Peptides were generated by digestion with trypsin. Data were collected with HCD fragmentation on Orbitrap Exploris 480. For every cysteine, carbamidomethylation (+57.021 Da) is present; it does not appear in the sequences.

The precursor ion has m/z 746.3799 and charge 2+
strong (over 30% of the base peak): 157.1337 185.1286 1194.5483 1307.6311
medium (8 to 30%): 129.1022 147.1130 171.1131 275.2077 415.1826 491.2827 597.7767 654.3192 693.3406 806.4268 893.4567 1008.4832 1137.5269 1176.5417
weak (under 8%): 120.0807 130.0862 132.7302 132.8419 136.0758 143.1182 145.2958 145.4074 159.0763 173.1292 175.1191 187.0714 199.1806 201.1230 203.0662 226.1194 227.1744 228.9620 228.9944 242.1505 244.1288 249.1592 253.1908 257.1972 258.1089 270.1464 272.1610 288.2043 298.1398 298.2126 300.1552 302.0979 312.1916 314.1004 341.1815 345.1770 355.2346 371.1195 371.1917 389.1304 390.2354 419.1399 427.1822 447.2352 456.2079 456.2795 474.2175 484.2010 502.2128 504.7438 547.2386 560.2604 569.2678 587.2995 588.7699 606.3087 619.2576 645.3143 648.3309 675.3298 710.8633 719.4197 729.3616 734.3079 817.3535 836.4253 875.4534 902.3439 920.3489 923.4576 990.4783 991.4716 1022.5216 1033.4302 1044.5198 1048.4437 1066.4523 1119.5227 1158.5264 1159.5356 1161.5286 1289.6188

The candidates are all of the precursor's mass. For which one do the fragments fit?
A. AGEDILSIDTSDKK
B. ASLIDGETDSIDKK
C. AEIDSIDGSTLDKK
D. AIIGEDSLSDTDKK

D, which is AIIGEDSLSDTDKK. Matching the b and y ions to the spectrum gives 9 for A, 7 for B, 4 for C and 21 for D.

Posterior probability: 99%
Fragment ions:
| m/z | ion |
|---|---|
| 157.1337 | a2 |
| 1194.5483 | y11 |
| 185.1286 | b2 |
| 1307.6311 | y12 |
| 1008.4832 | y9 |
| 654.3192 | y12++ |
| 693.3406 | y6 |
| 893.4567 | y8 |
| 275.2077 | y2 |
| 129.1022 | y1-H2O |
| 597.7767 | y11++ |
| 491.2827 | y4 |
| 1137.5269 | y10 |
| 1176.5417 | y11-H2O |
| 171.1131 | int. IG |
| 806.4268 | y7 |
| 147.1130 | y1 |
| 415.1826 | int. IGED |
| 606.3087 | y5 |
| 298.2126 | b3 |
| 199.1806 | int. II-CO |
| 300.1552 | int. IGE |
| 187.0714 | int. GE |
| 1289.6188 | y12-H2O |
| 302.0979 | int. GED |
| 355.2346 | b4 |
| 130.0862 | y1-NH3 |
| 645.3143 | y12-H2O++ |
| 1119.5227 | y10-H2O |
| 569.2678 | y10++ |
| 389.1304 | int. GEDS |
| 390.2354 | y3 |
| 244.1288 | int. DK |
| 560.2604 | y10-H2O++ |
| 504.7438 | y9++ |
| 419.1399 | int. SDTD |
| 159.0763 | int. GE-CO |
| 588.7699 | y11-H2O++ |
| 990.4783 | y9-H2O |
| 173.1292 | int. SL-CO |
| 201.1230 | int. SL |
| 227.1744 | int. II |
| 143.1182 | int. IG-CO |
| 203.0662 | int. DS |
| 257.1972 | y2-H2O |
| 875.4534 | y8-H2O |
| 675.3298 | y6-H2O |
| 447.2352 | y8++ |
| 345.1770 | int. TDK |
| 710.8633 | y13++ |